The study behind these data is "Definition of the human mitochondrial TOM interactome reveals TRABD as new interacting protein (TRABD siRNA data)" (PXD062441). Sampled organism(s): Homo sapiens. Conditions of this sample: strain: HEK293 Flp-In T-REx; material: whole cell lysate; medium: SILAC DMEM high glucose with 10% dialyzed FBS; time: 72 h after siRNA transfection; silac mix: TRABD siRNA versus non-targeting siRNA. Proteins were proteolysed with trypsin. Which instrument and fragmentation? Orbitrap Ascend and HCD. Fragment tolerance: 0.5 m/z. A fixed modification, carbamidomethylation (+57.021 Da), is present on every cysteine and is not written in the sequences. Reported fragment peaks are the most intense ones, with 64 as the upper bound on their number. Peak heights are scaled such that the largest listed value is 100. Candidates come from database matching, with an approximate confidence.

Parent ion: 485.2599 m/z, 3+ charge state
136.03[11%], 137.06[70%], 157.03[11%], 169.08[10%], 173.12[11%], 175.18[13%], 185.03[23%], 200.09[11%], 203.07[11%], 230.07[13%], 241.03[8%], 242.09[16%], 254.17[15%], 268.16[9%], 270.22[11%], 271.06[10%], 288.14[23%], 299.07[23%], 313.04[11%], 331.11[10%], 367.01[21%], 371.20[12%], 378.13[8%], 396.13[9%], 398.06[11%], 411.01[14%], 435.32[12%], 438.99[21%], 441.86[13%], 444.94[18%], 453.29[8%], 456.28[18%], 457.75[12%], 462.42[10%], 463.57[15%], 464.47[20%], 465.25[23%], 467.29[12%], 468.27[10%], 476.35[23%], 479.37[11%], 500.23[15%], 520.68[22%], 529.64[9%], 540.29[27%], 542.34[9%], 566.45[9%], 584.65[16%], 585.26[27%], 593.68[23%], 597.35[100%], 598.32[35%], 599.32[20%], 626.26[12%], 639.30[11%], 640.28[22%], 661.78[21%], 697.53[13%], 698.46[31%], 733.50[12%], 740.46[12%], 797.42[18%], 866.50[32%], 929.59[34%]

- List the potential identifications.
  * MK(+8.01)QEPVK(+8.01)PEEGR(+10.01) | very high, 99%

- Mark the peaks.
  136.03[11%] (none), 137.06[70%] (none), 157.03[11%] (none), 169.08[10%] (none), 173.12[11%] (none), 175.18[13%] (none), 185.03[23%] (y1), 200.09[11%] (none), 203.07[11%] (none), 230.07[13%] (none), 241.03[8%] (none), 242.09[16%] (y2), 254.17[15%] (none), 268.16[9%] (b2), 270.22[11%] (none), 271.06[10%] (none), 288.14[23%] (none), 299.07[23%] (none), 313.04[11%] (none), 331.11[10%] (none), 367.01[21%] (none), 371.20[12%] (y3), 378.13[8%] (b3-H2O), 396.13[9%] (b3), 398.06[11%] (none), 411.01[14%] (none), 435.32[12%] (none), 438.99[21%] (none), 441.86[13%] (none), 444.94[18%] (none), 453.29[8%] (none), 456.28[18%] (none), 457.75[12%] (none), 462.42[10%] (none), 463.57[15%] (none), 464.47[20%] (none), 465.25[23%] (y8++), 467.29[12%] (none), 468.27[10%] (none), 476.35[23%] (none), 479.37[11%] (precursor-H2O+++), 500.23[15%] (y4), 520.68[22%] (none), 529.64[9%] (none), 540.29[27%] (none), 542.34[9%] (b9++), 566.45[9%] (none), 584.65[16%] (none), 585.26[27%] (none), 593.68[23%] (none), 597.35[100%] (y5), 598.32[35%] (y5 13C), 599.32[20%] (none), 626.26[12%] (none), 639.30[11%] (none), 640.28[22%] (none), 661.78[21%] (y11++), 697.53[13%] (none), 698.46[31%] (none), 733.50[12%] (y6), 740.46[12%] (none), 797.42[18%] (none), 866.50[32%] (none), 929.59[34%] (y8)

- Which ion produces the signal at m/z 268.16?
  The peak at m/z 268.16 comes from b2, that is, the first 2 residues (MK), charge 1+.

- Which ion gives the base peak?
  The signal at m/z 597.35 is annotated y5: the last 5 residues (PEEGR), charge 1+.

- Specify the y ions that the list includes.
  y1, y2, y3, y4, y5, y6, y8 and y11.

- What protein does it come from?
  Transforming protein RhoA (RHOA, P61586), residues 134 to 145.